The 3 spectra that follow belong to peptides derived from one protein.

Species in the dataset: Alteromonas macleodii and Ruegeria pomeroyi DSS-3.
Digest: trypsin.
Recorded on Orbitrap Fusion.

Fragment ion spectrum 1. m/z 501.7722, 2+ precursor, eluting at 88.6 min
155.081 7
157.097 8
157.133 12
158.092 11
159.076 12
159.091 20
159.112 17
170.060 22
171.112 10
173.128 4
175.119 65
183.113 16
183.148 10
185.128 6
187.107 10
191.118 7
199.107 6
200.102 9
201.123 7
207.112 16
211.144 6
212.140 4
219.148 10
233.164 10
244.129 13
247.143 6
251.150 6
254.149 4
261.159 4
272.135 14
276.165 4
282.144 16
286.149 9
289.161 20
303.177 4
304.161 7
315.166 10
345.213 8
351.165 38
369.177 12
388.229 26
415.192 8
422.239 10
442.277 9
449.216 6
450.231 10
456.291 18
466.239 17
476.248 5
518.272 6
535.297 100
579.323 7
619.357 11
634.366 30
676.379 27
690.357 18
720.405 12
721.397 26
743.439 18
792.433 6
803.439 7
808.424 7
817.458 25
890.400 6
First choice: (-17.03)-QVASVFVNR
Confidence in the match: firm
Peak assignments:
158.092  y1-17
159.076  internal-AS
159.112  internal-SV-28
171.112  internal-VA
175.119  y1
183.113  a2
187.107  internal-SV
219.148  internal-VF-28
247.143  internal-VF
254.149  a3
272.135  y2-17
282.144  b3
289.161  y2
351.165  b4-18
369.177  b4
388.229  y3
450.231  b5-18
518.272  y4-17
535.297  y4
634.366  y5
721.397  y6
792.433  y7
Probable second peptide in the scan: WPTYPALR, charge 2, m/z 502.27; its peaks: y4 456.291, y5 619.357, y6 720.405, y7 817.458

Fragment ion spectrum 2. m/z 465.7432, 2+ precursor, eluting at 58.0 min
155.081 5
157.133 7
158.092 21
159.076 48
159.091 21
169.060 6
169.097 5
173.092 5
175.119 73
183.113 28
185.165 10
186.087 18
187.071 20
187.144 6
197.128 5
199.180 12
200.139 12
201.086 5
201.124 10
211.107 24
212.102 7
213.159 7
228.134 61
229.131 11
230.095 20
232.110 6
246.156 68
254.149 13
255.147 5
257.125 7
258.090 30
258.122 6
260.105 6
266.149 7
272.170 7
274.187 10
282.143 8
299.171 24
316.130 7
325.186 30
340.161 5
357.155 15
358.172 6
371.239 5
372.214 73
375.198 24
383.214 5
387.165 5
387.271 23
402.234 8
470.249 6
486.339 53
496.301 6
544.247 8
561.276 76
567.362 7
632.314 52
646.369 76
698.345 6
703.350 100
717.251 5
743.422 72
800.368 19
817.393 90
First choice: INAAWEAR
Confidence in the match: firm
Peak assignments:
158.092  y1-17
159.091  imm W
173.092  internal-EA-28
175.119  y1
186.087  internal-NA
200.139  a2
201.086  internal-EA
211.107  b2-17
228.134  b2
229.131  y2-17
246.156  y2
257.125  internal-NAA
258.122  internal-AW
282.143  b3-17
299.171  b3
316.130  internal-WE
358.172  y3-17
375.198  y3
387.165  internal-AWE
544.247  y4-17
561.276  y4
632.314  y5
703.350  y6
800.368  y7-17
817.393  y7

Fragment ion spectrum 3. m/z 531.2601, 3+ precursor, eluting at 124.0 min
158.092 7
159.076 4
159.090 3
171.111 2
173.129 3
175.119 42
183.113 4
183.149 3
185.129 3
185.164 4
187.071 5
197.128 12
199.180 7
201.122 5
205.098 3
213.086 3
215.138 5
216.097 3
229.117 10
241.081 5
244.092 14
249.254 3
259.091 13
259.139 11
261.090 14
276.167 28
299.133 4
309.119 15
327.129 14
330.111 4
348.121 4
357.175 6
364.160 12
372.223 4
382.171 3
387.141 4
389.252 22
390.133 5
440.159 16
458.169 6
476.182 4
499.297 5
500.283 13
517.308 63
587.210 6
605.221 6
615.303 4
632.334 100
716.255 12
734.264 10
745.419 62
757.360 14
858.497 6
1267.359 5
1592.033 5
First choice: EGASMEEIIDQITR
Confidence in the match: firm
Peak assignments:
158.092  y1-17
159.076  a2
175.119  y1
187.071  b2
197.128  internal-IT-18
201.122  internal-ID-28
215.138  internal-IT
216.097  internal-GAS
229.117  internal-ID
241.081  internal-EE-18
244.092  internal-DQ
259.091  internal-EE
259.139  y2-17
261.090  internal-ME
276.167  y2
327.129  b4-18
330.111  internal-SME-18
348.121  internal-SME
357.175  internal-IDQ
372.223  y3-17
389.252  y3
390.133  internal-MEE
458.169  b5-18
476.182  b5
499.297  y4-18
500.283  y4-17
517.308  y4
587.210  b6-18
605.221  b6
615.303  y5-17
632.334  y5
716.255  b7-18
734.264  b7
745.419  y6
858.497  y7

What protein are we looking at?
Endolytic murein transglycosylase (mltG, Q5LR61, Ruegeria pomeroyi).

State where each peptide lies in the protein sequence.
EGASMEEIIDQITR (92-105), INAAWEAR (230-237), QVASVFVNR (268-276).

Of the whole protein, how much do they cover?
8%, that is 31 of 384 residues.